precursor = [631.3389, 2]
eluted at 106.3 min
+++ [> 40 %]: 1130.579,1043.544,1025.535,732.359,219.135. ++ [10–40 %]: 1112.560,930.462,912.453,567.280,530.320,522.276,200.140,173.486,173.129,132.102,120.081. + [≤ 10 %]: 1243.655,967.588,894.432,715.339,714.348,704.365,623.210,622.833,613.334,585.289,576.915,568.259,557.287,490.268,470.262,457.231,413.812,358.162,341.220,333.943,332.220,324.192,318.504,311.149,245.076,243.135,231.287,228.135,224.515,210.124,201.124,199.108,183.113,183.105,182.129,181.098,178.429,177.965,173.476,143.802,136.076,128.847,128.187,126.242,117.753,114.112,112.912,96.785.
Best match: QVLEDFPTISL - 99%
Formula: C58H92N12O19 | Precursor mass error: +2.4 ppm | Cleavages seen: 8 of 10 | From protein: Squalene synthase (FDFT1, P37268) | Residues: 120-130 | Species: Homo sapiens | Precursor neutral mass: 1260.663 Da
Identified fragments: 120.081 [imm. F], 132.102 [y1], 181.098 [internal-PT-H2O], 199.108 [internal-PT], 200.140 [a2], 201.124 [y2-H2O], 210.124 [b2-H2O], 219.135 [y2], 228.135 [b2], 243.135 [internal-LE], 245.076 [internal-ED], 324.192 [b3-NH3], 332.220 [y3], 341.220 [b3], 358.162 [internal-LED], 457.231 [internal-VLED], 470.262 [b4], 530.320 [y5], 567.280 [b5-H2O], 568.259 [b5-NH3], 585.289 [b5], 704.365 [a6], 714.348 [b6-H2O], 715.339 [b6-NH3], 732.359 [b6], 912.453 [b8-H2O], 930.462 [b8], 1025.535 [b9-H2O], 1043.544 [b9], 1112.560 [b10-H2O], 1130.579 [b10]

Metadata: Source species: Homo sapiens. Conditions of this sample: run type: fraction series; strain: SK-N-MC expressing HLA-A*02:01; material: cells; health: Ewing sarcoma; treatment: untreated; extract: HLA class I peptides (bb7.2 immunoprecipitation); fraction: 7. The peptides under study were measured in the absence of a protease digestion step. Note that the instrument was Orbitrap Fusion.